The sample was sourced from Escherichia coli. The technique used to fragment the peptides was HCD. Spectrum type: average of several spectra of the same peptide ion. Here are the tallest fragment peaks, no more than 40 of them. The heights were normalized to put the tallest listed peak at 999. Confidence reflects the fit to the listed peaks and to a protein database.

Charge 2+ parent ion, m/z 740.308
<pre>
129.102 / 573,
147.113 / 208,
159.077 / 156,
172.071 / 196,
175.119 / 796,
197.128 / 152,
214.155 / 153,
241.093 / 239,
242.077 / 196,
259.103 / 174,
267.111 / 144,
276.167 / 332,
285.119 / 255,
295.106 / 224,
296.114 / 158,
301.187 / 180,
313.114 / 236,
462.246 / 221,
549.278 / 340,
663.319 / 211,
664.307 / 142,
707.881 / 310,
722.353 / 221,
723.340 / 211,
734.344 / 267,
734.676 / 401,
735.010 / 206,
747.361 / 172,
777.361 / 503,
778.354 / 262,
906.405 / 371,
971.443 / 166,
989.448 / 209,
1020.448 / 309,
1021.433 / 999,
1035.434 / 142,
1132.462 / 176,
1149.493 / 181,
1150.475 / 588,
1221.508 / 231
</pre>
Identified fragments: internal SA = 159.077, b2 = 172.071, y1 = 175.119, b3-H2O = 241.093, b3-NH3 = 242.077, b3 = 259.103, y2 = 276.167, b4-NH3 = 313.114, y3 = 462.246, y4 = 549.278, y5 = 663.319, y6 = 777.361, y6 iso1 = 778.354, y7 = 906.405, y8 = 1021.433, y9-H2O = 1132.462, y9 = 1150.475, y10 = 1221.508
Matches:
#1 GNSAEN[+0.9840]ENNSWTR [98%]
Mods: deamidation on N6 | Cleavages seen: 11 of 12 | Source protein: Outer membrane porin C (ompC, P06996) | Position in protein: 83-95 | Stretches of unproven order: G1-N2